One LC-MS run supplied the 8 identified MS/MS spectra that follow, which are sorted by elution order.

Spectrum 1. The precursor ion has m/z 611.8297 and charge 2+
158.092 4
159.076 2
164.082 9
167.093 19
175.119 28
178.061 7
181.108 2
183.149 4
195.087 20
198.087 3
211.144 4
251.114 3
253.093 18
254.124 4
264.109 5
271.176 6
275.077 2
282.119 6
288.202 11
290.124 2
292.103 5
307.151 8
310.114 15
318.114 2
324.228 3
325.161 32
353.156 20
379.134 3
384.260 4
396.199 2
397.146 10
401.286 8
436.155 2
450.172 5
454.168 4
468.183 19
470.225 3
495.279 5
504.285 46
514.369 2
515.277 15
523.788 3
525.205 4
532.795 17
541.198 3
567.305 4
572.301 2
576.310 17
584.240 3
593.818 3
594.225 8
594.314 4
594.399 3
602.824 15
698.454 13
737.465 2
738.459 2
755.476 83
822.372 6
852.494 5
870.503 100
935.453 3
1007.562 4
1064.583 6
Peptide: ASGHDGSPIILR - 99%
What each peak is: 175.119 is y(1), 288.202 is y(2), 401.286 is y(3), 514.369 is y(4), 698.454 is y(6), 755.476 is y(7), 870.503 is y(8), 1007.562 is y(9), 504.285 is y(9)^2, 1064.583 is y(10), 532.795 is y(10)^2, 576.310 is y(11)^2, 159.076 is b(2), 353.156 is b(4), 468.183 is b(5), 525.205 is b(6), 822.372 is b(9), 935.453 is b(10), 158.092 is y(1)-17, 271.176 is y(2)-17, 384.260 is y(3)-17, 594.399 is y(5)-17, 737.465 is y(7)-18, 852.494 is y(8)-18, 495.279 is y(9)-18^2, 523.788 is y(10)-18^2, 567.305 is y(11)-18^2, 198.087 is b(3)-18, 450.172 is b(5)-18, 594.225 is b(7)-18, 325.161 is a(4), 602.824 is precursor-18^2, 167.093 is GH-28 internal, 183.149 is PI-28 internal, 195.087 is GH internal, 211.144 is PI internal, 253.093 is HD internal, 264.109 is SGH-18 internal, 282.119 is SGH internal, 310.114 is GHD internal, 324.228 is PII internal, 397.146 is SGHD internal

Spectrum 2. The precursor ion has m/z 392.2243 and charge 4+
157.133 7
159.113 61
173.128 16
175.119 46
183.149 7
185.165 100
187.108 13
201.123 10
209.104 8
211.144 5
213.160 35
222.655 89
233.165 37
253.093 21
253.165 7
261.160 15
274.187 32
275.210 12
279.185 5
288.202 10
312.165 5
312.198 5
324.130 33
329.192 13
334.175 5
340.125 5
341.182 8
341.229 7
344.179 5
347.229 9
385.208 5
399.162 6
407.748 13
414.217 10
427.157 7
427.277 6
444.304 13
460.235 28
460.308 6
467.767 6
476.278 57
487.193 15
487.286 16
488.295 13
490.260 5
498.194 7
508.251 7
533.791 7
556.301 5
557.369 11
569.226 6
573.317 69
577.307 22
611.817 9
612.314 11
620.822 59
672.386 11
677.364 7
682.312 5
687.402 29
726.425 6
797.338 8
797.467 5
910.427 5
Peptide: IVLSSDHAAIDLRR - 99%
What each peak is: 175.119 is y(1), 444.304 is y(3), 222.655 is y(3)^2, 407.748 is y(7)^2, 476.278 is y(8)^2, 533.791 is y(9)^2, 577.307 is y(10)^2, 385.208 is y(10)^3, 620.822 is y(11)^2, 414.217 is y(11)^3, 677.364 is y(12)^2, 213.160 is b(2), 427.277 is y(3)-17, 726.425 is y(6)-17, 797.467 is y(7)-17, 467.767 is y(8)-17^2, 611.817 is y(11)-18^2, 612.314 is y(11)-17^2, 185.165 is a(2), 173.128 is LS-28 internal, 201.123 is LS internal, 209.104 is HA internal, 253.093 is DH internal, 324.130 is DHA internal, 340.125 is SDH internal, 427.157 is SSDH internal

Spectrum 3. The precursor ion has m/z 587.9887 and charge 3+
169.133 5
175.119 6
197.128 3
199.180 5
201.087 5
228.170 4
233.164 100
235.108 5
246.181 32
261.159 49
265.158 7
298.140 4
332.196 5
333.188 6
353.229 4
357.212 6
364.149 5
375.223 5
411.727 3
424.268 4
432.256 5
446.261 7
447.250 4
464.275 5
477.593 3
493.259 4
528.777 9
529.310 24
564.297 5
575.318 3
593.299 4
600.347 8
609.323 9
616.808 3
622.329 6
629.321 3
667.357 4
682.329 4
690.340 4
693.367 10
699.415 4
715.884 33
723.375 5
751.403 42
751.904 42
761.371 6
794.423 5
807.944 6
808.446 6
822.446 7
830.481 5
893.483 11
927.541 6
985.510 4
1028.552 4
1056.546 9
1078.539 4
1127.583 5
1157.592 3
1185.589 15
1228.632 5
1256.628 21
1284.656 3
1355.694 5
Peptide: FLAPVRPGDTVYAEVK - 99%
What each peak is: 246.181 is y(2), 375.223 is y(3), 446.261 is y(4), 609.323 is y(5), 1078.539 is y(10), 667.357 is y(12)^2, 715.884 is y(13)^2, 477.593 is y(13)^3, 751.403 is y(14)^2, 807.944 is y(15)^2, 261.159 is b(2), 332.196 is b(3), 228.170 is y(2)-18, 357.212 is y(3)-18, 233.164 is a(2), 169.133 is PV-28 internal, 197.128 is PV internal, 201.087 is AE internal, 235.108 is YA internal, 353.229 is PVR internal, 364.149 is YAE internal, 424.268 is APVR internal, 622.329 is PVRPGD internal, 751.904 is y(14)^2+i, 808.446 is y(15)^2+i
Likely also present: GTPLLC(+57.02)HKDAPEAMMVAPVTGR [z=4] - 175.119 is y(1), 333.188 is y(3), 432.256 is y(4), 529.310 is y(5), 600.347 is y(6), 699.415 is y(7)

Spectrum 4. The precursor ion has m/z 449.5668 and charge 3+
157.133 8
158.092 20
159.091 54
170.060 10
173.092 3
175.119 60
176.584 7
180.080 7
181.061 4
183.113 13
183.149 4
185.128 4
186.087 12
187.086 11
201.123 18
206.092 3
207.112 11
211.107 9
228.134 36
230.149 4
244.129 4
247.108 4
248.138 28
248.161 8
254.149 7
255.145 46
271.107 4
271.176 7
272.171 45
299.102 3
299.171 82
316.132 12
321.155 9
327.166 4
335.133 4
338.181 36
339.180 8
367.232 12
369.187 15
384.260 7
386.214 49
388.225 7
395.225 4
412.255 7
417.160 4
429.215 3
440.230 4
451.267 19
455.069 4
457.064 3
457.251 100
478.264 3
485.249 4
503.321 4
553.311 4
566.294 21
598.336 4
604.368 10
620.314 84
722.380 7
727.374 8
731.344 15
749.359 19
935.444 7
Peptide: LNALWEYANPR - 99%
What each peak is: 175.119 is y(1), 272.171 is y(2), 386.214 is y(3), 457.251 is y(4), 620.314 is y(5), 749.359 is y(6), 935.444 is y(7), 228.134 is b(2), 299.171 is b(3), 412.255 is b(4), 598.336 is b(5), 727.374 is b(6), 158.092 is y(1)-17, 255.145 is y(2)-17, 369.187 is y(3)-17, 731.344 is y(6)-18, 211.107 is b(2)-17, 395.225 is b(4)-17, 271.176 is a(3), 384.260 is a(4), 157.133 is AL-28 internal, 185.128 is AL internal, 186.087 is NA internal, 316.132 is WE internal, 429.215 is LWE internal, 485.249 is NALW internal, 159.091 is immonium W

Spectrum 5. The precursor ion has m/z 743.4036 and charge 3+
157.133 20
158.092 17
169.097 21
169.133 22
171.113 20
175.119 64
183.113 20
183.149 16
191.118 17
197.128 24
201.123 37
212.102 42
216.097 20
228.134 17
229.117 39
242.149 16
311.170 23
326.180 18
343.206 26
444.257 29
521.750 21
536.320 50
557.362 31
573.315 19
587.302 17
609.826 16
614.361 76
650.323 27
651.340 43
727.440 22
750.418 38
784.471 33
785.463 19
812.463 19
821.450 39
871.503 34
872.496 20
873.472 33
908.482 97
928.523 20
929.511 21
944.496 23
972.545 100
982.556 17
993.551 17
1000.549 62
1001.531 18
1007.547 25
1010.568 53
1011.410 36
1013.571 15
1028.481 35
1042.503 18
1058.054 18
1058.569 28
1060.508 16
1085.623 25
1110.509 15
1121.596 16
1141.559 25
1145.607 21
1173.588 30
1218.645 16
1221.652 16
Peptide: LDGSAIRVPTPNVSAVDLTFR - 99%
What each peak is: 175.119 is y(1), 536.320 is y(4), 651.340 is y(5), 326.180 is y(5)^2, 750.418 is y(6), 821.450 is y(7), 908.482 is y(8), 1007.547 is y(9), 1121.596 is y(10), 1218.645 is y(11), 609.826 is y(11)^2, 928.523 is y(17)^2, 1000.549 is y(19)^2, 1058.054 is y(20)^2, 229.117 is b(2), 812.463 is b(8), 1010.568 is b(10), 1221.652 is b(12), 158.092 is y(1)-17, 993.551 is b(10)-17, 201.123 is a(2), 784.471 is a(8), 216.097 is GSA internal, 311.170 is PNV internal

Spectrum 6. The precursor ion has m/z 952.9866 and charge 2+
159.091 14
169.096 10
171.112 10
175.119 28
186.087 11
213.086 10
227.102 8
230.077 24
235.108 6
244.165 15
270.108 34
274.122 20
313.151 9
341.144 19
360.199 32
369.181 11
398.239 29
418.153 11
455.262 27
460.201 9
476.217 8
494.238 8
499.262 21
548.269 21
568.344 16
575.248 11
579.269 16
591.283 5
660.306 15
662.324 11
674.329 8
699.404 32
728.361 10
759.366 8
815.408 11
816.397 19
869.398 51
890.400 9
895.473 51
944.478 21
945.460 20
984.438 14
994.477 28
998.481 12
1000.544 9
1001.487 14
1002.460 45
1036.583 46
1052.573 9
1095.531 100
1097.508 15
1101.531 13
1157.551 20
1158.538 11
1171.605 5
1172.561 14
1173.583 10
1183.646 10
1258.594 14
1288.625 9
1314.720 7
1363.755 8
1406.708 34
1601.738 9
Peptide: DNIRPLVIDFMNTNSR - 99%
What each peak is: 175.119 is y(1), 591.283 is y(5), 869.398 is y(7), 1097.508 is y(9), 1406.708 is y(12), 895.473 is y(15)^2, 230.077 is b(2), 499.262 is b(4), 1036.583 is b(9), 1183.646 is b(10), 944.478 is precursor-17^2

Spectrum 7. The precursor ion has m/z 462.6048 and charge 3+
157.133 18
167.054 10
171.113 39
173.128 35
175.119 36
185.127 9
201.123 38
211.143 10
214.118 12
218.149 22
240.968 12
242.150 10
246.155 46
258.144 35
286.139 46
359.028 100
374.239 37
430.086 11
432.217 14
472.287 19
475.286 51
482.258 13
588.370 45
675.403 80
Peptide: DGIVAAALSLTGVAK - 90%
What each peak is: 218.149 is y(2), 374.239 is y(4), 475.286 is y(5), 588.370 is y(6), 675.403 is y(7), 286.139 is b(3), 201.123 is y(2)-17, 258.144 is a(3), 157.133 is AL-28 internal, 171.113 is GI internal, 185.127 is AL internal, 214.118 is AAA internal, 242.150 is VAA internal

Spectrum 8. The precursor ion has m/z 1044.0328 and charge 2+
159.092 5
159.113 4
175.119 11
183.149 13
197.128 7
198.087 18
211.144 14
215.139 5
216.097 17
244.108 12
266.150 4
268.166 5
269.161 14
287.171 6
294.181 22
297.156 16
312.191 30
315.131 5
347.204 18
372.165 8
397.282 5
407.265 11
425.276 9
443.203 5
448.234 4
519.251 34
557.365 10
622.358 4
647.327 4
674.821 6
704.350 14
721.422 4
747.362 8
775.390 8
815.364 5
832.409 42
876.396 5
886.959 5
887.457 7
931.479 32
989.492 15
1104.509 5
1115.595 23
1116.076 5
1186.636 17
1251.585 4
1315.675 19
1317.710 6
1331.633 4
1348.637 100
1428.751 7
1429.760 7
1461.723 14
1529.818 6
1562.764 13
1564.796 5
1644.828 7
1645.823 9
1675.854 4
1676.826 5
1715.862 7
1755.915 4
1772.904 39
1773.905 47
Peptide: GASVPLTLPFDLELDGDTAR - 99%
What each peak is: 175.119 is y(1), 347.204 is y(3), 519.251 is y(5), 747.362 is y(7), 876.396 is y(8), 989.492 is y(9), 1104.509 is y(10), 1251.585 is y(11), 1348.637 is y(12), 674.821 is y(12)^2, 1461.723 is y(13), 1562.764 is y(14), 1675.854 is y(15), 1772.904 is y(16), 886.959 is y(16)^2, 216.097 is b(3), 198.087 is b(3)-18, 297.156 is b(4)-18, 721.422 is b(8)-18, 183.149 is PL-28 internal, 197.128 is VP internal, 211.144 is PL internal, 215.139 is LT internal, 294.181 is PLT-18 internal, 312.191 is PLT internal, 425.276 is PLTL internal, 887.457 is y(16)^2+i, 1773.905 is y(16)+i

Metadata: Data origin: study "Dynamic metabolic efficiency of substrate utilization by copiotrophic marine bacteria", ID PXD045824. The study's record names Alteromonas macleodii and Ruegeria pomeroyi DSS-3. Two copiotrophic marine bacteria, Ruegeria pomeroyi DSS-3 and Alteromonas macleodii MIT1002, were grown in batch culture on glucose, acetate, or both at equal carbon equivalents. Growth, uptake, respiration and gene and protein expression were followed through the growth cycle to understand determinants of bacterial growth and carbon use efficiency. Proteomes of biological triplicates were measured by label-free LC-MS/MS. Sample details: strain: DSS-3; material: cells; medium: acetate. Proteins were digested with trypsin. Data acquired on Orbitrap Fusion.